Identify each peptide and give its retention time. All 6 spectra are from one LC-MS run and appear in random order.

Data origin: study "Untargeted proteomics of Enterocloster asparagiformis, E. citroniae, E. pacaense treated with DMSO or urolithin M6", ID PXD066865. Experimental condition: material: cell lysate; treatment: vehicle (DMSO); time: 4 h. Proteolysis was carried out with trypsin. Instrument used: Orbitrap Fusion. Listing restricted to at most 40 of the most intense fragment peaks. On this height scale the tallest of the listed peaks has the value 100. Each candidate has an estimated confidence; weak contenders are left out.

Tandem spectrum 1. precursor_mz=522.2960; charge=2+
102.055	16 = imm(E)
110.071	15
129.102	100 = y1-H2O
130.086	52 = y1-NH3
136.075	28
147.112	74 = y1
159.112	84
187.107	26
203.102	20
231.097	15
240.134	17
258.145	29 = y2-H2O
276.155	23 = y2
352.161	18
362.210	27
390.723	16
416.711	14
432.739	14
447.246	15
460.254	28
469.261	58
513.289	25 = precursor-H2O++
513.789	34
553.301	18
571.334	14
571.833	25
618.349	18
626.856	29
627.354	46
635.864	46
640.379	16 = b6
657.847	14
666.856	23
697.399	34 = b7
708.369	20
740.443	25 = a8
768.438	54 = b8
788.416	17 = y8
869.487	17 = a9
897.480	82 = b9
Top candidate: VRAEIAGAEK
Assignment confidence: 99%
Elution time: 31.8 minutes

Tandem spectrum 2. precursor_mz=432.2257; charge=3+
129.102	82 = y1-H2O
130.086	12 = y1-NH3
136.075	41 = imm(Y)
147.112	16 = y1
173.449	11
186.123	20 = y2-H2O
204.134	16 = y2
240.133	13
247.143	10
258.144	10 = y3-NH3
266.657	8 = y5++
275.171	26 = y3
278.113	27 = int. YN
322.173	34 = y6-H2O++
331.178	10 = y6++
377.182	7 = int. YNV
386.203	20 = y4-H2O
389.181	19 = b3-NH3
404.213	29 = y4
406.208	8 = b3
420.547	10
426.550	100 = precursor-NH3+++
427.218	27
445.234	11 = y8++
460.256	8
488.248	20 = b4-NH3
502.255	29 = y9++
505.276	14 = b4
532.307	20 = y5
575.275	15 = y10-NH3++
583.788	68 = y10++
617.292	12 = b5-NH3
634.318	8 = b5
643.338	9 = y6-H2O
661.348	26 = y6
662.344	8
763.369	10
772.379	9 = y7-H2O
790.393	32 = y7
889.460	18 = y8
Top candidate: KYNVEEKEAGK
Assignment confidence: 99%
Elution time: 23.5 minutes

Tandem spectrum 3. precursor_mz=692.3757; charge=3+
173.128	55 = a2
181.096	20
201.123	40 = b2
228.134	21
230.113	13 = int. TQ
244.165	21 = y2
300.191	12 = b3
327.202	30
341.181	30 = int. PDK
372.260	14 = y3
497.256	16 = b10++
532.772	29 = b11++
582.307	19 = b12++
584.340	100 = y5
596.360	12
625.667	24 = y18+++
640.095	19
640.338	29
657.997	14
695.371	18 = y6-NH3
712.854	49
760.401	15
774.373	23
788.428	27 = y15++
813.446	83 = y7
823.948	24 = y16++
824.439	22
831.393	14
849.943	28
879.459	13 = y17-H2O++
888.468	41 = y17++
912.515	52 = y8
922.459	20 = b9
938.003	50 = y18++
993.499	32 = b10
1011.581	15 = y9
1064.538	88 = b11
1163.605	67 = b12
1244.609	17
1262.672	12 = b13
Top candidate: SLVEAGHEVAAVVTQPDKPK
Assignment confidence: 99%
Elution time: 81.9 minutes

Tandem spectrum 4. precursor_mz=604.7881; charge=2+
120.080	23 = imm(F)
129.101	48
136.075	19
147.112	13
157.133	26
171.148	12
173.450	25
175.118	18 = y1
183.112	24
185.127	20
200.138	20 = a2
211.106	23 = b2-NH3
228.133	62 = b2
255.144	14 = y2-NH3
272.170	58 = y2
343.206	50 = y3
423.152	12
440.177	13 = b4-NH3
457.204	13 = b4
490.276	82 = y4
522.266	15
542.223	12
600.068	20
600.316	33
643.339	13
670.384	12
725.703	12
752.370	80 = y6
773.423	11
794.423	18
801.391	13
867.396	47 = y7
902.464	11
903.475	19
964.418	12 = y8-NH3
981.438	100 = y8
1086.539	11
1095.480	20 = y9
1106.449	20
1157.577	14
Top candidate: LNNDFDFAPR
Assignment confidence: 99%
Elution time: 89.7 minutes

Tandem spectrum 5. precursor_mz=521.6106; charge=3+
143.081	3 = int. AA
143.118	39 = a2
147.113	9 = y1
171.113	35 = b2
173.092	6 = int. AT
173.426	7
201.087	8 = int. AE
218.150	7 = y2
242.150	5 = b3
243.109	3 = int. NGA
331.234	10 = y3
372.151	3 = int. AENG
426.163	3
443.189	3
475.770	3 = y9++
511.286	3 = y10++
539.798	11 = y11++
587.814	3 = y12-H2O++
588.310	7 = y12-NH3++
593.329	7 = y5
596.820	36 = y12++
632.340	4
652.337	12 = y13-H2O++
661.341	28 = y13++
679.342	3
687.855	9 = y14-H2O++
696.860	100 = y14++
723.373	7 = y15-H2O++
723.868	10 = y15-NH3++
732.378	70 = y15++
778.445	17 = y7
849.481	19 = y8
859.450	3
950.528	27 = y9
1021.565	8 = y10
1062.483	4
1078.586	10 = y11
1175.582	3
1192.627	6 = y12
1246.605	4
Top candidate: VAAENGATAGKFDLAK
Assignment confidence: 99%
Elution time: 60.6 minutes

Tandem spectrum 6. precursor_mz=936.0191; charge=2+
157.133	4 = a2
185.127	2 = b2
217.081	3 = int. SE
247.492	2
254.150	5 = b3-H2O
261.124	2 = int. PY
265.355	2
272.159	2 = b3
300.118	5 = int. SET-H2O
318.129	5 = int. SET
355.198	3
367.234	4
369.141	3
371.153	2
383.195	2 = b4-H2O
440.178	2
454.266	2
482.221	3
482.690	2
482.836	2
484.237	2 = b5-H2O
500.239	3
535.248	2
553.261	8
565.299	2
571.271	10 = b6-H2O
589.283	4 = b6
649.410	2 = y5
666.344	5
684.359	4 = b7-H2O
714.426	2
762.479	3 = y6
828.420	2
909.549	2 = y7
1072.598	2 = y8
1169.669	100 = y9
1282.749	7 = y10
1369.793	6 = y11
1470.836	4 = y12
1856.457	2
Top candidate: ALSETSIPYFITFLIR
Assignment confidence: 99%
Elution time: 169.9 minutes